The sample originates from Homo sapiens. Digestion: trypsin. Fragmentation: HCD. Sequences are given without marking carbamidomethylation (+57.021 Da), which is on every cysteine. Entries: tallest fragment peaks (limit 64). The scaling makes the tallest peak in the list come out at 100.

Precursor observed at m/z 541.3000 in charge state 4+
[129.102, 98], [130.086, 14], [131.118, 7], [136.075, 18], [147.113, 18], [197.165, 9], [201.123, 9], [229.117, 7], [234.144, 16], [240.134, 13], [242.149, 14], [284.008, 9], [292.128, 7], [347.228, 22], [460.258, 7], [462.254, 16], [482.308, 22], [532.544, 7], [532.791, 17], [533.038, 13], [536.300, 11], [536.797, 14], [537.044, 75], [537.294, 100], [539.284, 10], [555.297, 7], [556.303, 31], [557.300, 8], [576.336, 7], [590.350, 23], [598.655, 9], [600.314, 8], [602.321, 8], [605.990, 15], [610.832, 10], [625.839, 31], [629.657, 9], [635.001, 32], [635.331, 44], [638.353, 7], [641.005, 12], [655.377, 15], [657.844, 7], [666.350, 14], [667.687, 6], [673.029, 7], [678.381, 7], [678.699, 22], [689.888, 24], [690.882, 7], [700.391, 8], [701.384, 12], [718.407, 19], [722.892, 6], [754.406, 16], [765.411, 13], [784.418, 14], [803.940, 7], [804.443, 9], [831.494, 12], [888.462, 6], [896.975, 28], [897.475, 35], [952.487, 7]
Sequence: KLQGEVEKYQQLQKDLSK [very strong, 99%]
Mass error: -1.6 ppm; Matched intensity: 76%; Neutral mass: 2161.171 Da; Stretches of unproven order: G4-E5, Y9-Q10
Labelled peaks:
[129.102, 98] = y1-H2O, [130.086, 14] = y1-NH3, [131.118, 7] = ?, [136.075, 18] = Imm-Y, [147.113, 18] = y1, [197.165, 9] = ?, [201.123, 9] = int. LS, [229.117, 7] = int. EV, [234.144, 16] = y2, [240.134, 13] = ?, [242.149, 14] = int. LQ, [284.008, 9] = ?, [292.128, 7] = int. YQ, [347.228, 22] = y3, [460.258, 7] = y11+++, [462.254, 16] = y4, [482.308, 22] = ?, [532.544, 7] = ?, [532.791, 17] = ?, [533.038, 13] = ?, [536.300, 11] = y13+++, [536.797, 14] = parent-H2O++++, [537.044, 75] = parent-NH3++++, [537.294, 100] = parent-NH3++++ isotope, [539.284, 10] = b5-NH3, [555.297, 7] = ?, [556.303, 31] = b5, [557.300, 8] = ?, [576.336, 7] = ?, [590.350, 23] = y5, [598.655, 9] = ?, [600.314, 8] = ?, [602.321, 8] = b10++, [605.990, 15] = b15+++, [610.832, 10] = ?, [625.839, 31] = y10++, [629.657, 9] = ?, [635.001, 32] = ?, [635.331, 44] = ?, [638.353, 7] = b6-NH3, [641.005, 12] = y16+++, [655.377, 15] = b6, [657.844, 7] = b11-NH3++, [666.350, 14] = b11++, [667.687, 6] = ?, [673.029, 7] = ?, [678.381, 7] = ?, [678.699, 22] = y17+++, [689.888, 24] = y11++, [690.882, 7] = ?, [700.391, 8] = y6-H2O, [701.384, 12] = y6-NH3, [718.407, 19] = y6, [722.892, 6] = b12++, [754.406, 16] = y12++, [765.411, 13] = ?, [784.418, 14] = b7, [803.940, 7] = y13++, [804.443, 9] = y13++ isotope, [831.494, 12] = y7, [888.462, 6] = y15-NH3++, [896.975, 28] = y15++, [897.475, 35] = y15++ isotope, [952.487, 7] = y16-NH3++